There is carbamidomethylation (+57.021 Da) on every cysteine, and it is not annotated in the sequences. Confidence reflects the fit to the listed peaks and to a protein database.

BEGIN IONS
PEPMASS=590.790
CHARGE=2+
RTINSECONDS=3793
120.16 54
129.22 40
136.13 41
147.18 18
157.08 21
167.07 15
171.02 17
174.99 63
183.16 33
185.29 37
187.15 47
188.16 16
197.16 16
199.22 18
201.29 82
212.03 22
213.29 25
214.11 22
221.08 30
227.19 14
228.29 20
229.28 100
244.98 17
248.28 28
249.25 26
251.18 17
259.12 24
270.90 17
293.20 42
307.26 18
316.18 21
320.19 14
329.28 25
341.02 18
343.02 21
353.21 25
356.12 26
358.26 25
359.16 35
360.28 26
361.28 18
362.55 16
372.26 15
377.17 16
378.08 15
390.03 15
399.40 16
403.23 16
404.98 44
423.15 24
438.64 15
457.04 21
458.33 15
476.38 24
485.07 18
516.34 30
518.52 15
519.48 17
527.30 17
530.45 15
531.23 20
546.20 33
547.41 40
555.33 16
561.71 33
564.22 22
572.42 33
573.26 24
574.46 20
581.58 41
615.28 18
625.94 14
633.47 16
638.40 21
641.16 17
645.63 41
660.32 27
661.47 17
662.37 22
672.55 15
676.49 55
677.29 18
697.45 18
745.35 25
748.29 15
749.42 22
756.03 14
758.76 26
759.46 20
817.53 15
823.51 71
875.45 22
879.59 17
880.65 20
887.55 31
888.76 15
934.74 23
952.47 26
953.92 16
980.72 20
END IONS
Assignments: y1 +K = 147.18, y2 +T = 248.28, y4 +DL = 476.38, y5 +A = 547.41, y6 +E = 676.49, y7 +F = 823.51, y8 +E = 952.47, b2 +LD = 229.28, b3 +E = 358.26, y1-H2O = 129.22, y4-H2O = 458.33, a2 = 201.29, precursor-H2O(2+) = 581.58, F immonium = 120.16, y6 isotope = 677.29
First choice: LDEFEADLTK - almost certain
Modified residues: none | Intensity explained: 25% | Bond coverage: 7 of 9 | Source protein: Trigger factor (tig, Q9RT21) | Organism: Deinococcus radiodurans | Neutral mass: 1179.565 Da | Order not shown by the fragments: L1-D2, D7-L8

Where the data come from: Protein cleavage by trypsin. The spectra were recorded with HCD fragmentation. Fragments were measured at unit resolution, so match them within 0.5 m/z.